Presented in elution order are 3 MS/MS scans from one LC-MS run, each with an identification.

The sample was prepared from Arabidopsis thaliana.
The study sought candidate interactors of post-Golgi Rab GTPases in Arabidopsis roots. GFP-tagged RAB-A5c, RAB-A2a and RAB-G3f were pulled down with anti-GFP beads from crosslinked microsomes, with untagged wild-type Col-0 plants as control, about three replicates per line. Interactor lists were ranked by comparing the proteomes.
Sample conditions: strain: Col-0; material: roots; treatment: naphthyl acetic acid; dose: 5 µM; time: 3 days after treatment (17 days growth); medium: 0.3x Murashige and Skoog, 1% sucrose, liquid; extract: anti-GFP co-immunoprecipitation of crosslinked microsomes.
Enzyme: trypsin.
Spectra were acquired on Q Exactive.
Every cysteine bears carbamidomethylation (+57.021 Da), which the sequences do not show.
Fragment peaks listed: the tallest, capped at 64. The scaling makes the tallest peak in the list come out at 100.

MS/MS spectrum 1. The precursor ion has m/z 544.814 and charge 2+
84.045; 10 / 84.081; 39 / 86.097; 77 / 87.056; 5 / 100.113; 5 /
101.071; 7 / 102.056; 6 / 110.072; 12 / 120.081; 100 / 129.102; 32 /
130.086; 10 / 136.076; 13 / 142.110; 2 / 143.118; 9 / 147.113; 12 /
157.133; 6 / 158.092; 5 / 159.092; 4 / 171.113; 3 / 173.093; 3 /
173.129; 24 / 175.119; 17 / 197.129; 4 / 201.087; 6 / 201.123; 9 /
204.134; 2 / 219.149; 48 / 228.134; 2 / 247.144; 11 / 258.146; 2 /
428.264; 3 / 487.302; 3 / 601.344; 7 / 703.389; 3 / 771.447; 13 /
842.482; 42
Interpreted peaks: 84.045 is immonium Q-NH3 | 86.097 is immonium L/I | 87.056 is immonium N | 101.071 is immonium Q | 120.081 is immonium F | 143.118 is int(VA-CO) | 158.092 is y1-NH3 | 171.113 is int(VA) | 175.119 is y1 | 219.149 is a2 | 228.134 is int(LN) | 247.144 is b2 | 487.302 is y4 | 601.344 is y5 | 771.447 is y7 | 842.482 is y8
Best match: FVAGLNAQLR - very high

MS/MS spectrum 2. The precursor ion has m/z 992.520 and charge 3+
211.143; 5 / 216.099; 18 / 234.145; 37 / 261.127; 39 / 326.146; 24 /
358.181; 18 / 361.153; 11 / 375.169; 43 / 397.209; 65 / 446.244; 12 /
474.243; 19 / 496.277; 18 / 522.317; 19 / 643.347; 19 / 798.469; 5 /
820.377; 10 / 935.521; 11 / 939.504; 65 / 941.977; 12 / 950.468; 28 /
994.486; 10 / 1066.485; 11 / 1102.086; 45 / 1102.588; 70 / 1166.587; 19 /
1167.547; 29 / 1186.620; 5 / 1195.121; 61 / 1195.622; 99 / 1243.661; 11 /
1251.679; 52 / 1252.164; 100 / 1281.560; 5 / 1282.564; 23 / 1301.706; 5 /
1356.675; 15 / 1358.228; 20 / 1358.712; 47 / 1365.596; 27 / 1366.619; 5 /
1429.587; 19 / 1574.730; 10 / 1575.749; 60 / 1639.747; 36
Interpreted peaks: 261.127 is b2 | 361.153 is int(M[Oxidation]NV) | 375.169 is b3 | 397.209 is int(LGEP) | 446.244 is a4 | 474.243 is b4 | 522.317 is y4 | 798.469 is y6 | 935.521 is y7 | 939.504 is y15++ | 1102.086 is y18++ | 1102.588 is y18++ isotope | 1166.587 is y19++ | 1186.620 is y20-NH3++ | 1195.121 is y20++ | 1195.622 is y20++ isotope | 1251.679 is y21++ | 1358.228 is y23++
Best match: IM[Oxidation]NVLGEPIDERGEIKTEHYLPIHR - high

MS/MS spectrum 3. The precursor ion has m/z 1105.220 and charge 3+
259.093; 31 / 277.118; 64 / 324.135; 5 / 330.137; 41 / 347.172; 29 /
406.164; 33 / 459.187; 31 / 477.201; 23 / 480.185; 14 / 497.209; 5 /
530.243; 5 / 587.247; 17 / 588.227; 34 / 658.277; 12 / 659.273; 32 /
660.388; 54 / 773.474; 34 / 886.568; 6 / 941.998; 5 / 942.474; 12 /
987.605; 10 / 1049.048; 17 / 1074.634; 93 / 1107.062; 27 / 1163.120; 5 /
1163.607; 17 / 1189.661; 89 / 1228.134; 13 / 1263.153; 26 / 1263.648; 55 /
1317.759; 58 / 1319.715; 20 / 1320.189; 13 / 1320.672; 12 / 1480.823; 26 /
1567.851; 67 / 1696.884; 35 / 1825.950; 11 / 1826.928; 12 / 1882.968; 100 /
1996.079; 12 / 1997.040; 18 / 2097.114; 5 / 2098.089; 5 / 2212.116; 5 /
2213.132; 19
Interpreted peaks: 259.093 is int(EE) | 277.118 is int(FE) | 347.172 is b3 | 406.164 is int(FEE) | 459.187 is b4-NH3 | 477.201 is int(AFEE) | 587.247 is b5-H2O | 588.227 is b5-NH3 | 658.277 is b6-H2O | 659.273 is b6-NH3 | 660.388 is y5 | 773.474 is y6 | 886.568 is y7 | 941.998 is y16++ | 987.605 is y8 | 1049.048 is y18++ | 1074.634 is y9 | 1163.120 is y20++ | 1189.661 is y10 | 1263.153 is y22++ | 1263.648 is y22++ isotope | 1317.759 is y11 | 1480.823 is y12 | 1567.851 is y13 | 1696.884 is y14 | 1825.950 is y15 | 1882.968 is y16 | 1996.079 is y17 | 2097.114 is y18 | 2212.116 is y19
Best match: QAFEEAIAELDTLGEESYKDSTLIMQLLR - very high